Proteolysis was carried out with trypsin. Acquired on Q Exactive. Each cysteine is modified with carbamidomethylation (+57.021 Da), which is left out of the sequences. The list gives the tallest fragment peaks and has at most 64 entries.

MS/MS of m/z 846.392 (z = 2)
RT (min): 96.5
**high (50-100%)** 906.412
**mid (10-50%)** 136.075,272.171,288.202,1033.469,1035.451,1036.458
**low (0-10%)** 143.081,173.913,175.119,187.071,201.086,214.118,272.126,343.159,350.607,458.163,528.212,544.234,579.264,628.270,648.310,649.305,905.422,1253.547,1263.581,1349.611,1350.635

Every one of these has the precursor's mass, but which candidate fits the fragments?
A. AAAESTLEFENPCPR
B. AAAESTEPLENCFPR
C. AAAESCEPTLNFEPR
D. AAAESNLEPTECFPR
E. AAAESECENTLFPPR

Choice D, AAAESNLEPTECFPR.

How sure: 99%
Assignments: y1 175.119; y2 272.171; y4 579.264; y7 906.412; y8 1035.451; y11 1349.611; b2 143.081; b3 214.118; b4 343.159; b6 544.234; internal AE 201.086; internal AAE 272.126; y8 iso1 1036.458